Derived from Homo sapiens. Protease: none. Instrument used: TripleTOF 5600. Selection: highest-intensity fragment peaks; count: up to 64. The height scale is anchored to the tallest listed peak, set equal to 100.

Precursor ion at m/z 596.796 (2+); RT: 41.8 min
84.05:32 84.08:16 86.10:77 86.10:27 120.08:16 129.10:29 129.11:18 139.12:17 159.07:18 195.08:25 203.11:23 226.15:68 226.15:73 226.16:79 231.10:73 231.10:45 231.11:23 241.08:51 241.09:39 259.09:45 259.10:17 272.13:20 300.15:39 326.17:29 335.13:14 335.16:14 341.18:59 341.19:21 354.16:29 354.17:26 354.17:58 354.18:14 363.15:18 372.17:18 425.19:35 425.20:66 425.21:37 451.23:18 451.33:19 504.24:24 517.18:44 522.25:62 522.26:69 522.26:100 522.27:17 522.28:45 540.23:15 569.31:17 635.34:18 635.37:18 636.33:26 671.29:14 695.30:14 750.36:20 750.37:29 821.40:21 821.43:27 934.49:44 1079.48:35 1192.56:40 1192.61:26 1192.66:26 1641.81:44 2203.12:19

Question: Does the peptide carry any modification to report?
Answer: No modifications to list.

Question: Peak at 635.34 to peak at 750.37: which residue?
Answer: The two peaks differ by 115.03; this matches aspartate (D), residue mass 115.03.

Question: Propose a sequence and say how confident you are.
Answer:
#1 EELADLPKDY [very high]

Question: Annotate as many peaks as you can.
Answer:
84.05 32 none
84.08 16 imm K-NH3
86.10 77 imm L/I
86.10 27 none
120.08 16 none
129.10 29 none
129.11 18 none
139.12 17 none
159.07 18 none
195.08 25 none
203.11 23 none
226.15 68 none
226.15 73 none
226.16 79 none
231.10 73 a2
231.10 45 none
231.11 23 none
241.08 51 b2-H2O
241.09 39 none
259.09 45 b2
259.10 17 none
272.13 20 none
300.15 39 internal LAD
326.17 29 internal DLP
335.13 14 none
335.16 14 none
341.18 59 internal PKD
341.19 21 none
354.16 29 none
354.17 26 b3-H2O
354.17 58 none
354.18 14 none
363.15 18 none
372.17 18 b3
425.19 35 none
425.20 66 y3
425.21 37 none
451.23 18 none
451.33 19 none
504.24 24 y4-H2O
517.18 44 none
522.25 62 none
522.26 69 y4
522.26 100 none
522.27 17 none
522.28 45 none
540.23 15 b5-H2O
569.31 17 none
635.34 18 y5
635.37 18 none
636.33 26 none
671.29 14 none
695.30 14 none
750.36 20 none
750.37 29 y6
821.40 21 y7
821.43 27 none
934.49 44 y8
1079.48 35 none
1192.56 40 none
1192.61 26 none
1192.66 26 none
1641.81 44 none
2203.12 19 none

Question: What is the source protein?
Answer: U3 small nucleolar RNA-associated protein 14 homolog A (UTP14A, Q9BVJ6), residues 17 to 26.

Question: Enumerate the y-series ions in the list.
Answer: y3, y4, y5, y6, y7 and y8.

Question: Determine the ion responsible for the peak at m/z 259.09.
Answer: Ion b2 is the peak at m/z 259.09: the first 2 residues (EE), charge 1+.

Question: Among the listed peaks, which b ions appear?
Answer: b2 and b3.